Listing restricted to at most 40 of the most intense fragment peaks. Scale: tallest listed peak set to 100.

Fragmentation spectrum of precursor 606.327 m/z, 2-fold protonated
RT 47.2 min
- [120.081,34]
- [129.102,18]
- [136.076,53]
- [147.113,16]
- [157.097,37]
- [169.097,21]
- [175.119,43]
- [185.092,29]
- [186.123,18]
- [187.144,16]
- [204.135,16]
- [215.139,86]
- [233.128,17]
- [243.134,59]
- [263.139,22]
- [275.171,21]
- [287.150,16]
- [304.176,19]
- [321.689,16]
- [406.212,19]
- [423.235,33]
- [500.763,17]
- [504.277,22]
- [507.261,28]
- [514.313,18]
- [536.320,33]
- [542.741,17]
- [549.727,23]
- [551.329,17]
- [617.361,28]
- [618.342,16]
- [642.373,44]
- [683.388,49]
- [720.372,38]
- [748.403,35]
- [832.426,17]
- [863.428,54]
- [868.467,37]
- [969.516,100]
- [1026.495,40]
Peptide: LETGQFLTFR
Match probability: 99%
Other possibilities: none
PTMs: none
Explained intensity: 40%
From protein: Ubiquitin-like modifier-activating enzyme 6 (UBA6, A0AVT1)
Assigned peaks: 175.119: y1, 423.235: y3, 536.320: y4, 683.388: y5, 868.467: y7, 969.516: y8, 243.134: b2, 406.212: y3-NH3, 215.139: a2, 120.081: imm. F
Apparently also in the isolation window: FRPLQLETINVTMAGK (3+), giving 147.113: y1, 204.135: y2, 275.171: y3, 304.176: b2, 507.261: y5, 514.313: b4, 642.373: b5, 720.372: y7

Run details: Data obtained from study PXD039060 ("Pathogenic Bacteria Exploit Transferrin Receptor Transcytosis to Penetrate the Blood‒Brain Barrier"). Sample: Homo sapiens. Sample conditions: strain: HBMEC (human brain microvascular endothelial cells). Digestion was done with trypsin. Acquisition details: instrument Q Exactive HF, fragmentation HCD.